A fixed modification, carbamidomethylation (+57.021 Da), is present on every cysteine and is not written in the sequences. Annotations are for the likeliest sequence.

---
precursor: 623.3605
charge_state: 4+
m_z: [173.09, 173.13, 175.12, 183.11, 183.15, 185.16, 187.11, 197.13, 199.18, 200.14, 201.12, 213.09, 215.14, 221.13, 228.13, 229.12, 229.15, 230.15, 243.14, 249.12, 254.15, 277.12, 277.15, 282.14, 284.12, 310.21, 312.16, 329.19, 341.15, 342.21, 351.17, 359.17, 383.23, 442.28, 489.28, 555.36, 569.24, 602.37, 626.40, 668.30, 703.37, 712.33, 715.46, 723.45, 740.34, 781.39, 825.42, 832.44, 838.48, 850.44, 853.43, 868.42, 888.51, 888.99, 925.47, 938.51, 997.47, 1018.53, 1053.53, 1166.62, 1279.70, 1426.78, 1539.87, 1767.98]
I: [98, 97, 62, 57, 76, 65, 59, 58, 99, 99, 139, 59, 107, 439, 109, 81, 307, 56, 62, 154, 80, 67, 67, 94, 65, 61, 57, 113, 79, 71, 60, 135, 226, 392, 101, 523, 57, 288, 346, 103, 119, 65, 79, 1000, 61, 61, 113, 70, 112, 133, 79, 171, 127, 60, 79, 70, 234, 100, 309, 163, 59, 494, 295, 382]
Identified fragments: 173.09 y2, 329.19 y3, 442.28 y4, 555.36 y5, 626.40 y6, 723.45 y7, 838.48 y8, 342.21 b3, 489.28 b4, 602.37 b5, 715.46 b6, 1426.78 b13, 1539.87 b14, 1767.98 b16, 201.12 internal DI-CO, 213.09 internal PD, 229.12 internal DI, 284.12 internal DPA
Sequence: KNVFIIGATNRPDIIDPAILRPG [0.99]
Modified residues: none
Calculated monoisotopic mass: 2489.4118 Da
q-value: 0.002
From protein: Transitional endoplasmic reticulum ATPase (Vcp, Q01853)
Residues: 615-637
Species: Mus musculus
Precursor neutral mass: 2489.413 Da

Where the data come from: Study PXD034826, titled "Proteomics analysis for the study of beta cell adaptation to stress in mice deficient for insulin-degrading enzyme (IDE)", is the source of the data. Taxonomy: Mus musculus. Sample conditions: strain: NOD; material: pancreatic islets. Cleavage enzyme: trypsin. The spectra were recorded on timsTOF. These are deconvoluted peaks, so an ion of higher charge, the precursor included, can appear at its 1+ m/z.